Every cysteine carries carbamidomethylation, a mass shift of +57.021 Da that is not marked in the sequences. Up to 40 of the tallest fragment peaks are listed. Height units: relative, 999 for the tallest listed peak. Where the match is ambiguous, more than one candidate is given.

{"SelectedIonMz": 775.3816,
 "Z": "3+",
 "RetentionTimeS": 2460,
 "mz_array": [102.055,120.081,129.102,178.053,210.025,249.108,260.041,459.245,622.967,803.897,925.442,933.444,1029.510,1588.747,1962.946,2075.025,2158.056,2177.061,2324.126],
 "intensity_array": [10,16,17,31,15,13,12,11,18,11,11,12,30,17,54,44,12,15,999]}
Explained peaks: 249.108: y2 +TE, 459.245: y4 +PI, 1029.510: b8, 933.444: b14^2, 1962.946: b15 +P, 2177.061: b17 +IT, 1588.747: b12-17, 2324.126: prec, 102.055: imm E, 120.081: imm F
First choice: REEVRFPDRQYEPYPITE [90%]
Mods: none
Molecular formula: C104H154N28O33
Theoretical neutral mass: 2323.1233 Da
Share of listed intensity explained: 87%
Backbone bonds with an ion: 5 of 17
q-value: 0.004
Protein match: Secretogranin-1 (Chgb, P16014)

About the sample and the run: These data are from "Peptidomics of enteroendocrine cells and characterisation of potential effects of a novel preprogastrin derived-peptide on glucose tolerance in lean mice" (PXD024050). The sample was obtained from Mus musculus. Protease digestion: not performed. Mass spectrometer: Q Exactive.